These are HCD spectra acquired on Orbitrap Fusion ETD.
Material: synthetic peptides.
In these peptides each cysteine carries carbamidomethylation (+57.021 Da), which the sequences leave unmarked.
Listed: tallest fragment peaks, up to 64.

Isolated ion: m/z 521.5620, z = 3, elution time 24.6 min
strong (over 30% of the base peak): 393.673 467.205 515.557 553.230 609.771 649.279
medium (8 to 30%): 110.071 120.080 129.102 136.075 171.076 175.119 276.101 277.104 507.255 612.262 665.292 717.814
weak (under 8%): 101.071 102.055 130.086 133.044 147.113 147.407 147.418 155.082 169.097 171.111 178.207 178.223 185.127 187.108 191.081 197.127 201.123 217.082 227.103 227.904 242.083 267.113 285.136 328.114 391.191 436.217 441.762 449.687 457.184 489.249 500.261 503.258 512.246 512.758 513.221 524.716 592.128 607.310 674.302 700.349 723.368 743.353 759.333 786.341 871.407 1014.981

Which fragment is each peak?
175.119 y1 +R, 391.191 y3 +TD, 649.279 y5 +EE, 786.341 y6 +H, 393.673 y6 2+, 467.205 y7 2+ +F, 524.716 y8 2+ +D, 553.230 y9 2+ +G, 609.771 y10 2+ +L, 674.302 y11 2+ +E, 717.814 y12 2+ +S, 665.292 y11-H2O 2+, 328.114 b3-NH3, 612.262 b6-H2O, 759.333 b7-H2O, 513.221 b9-H2O 2+, 101.071 a1, 515.557 precursor-H2O 3+, 171.111 int LG, 217.082 int SE, 267.113 int HE, 285.136 int FH, 457.184 int GDFH, 102.055 imm E, 110.071 imm H, 120.080 imm F

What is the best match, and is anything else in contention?
QSELGDFHEETDR [very strong]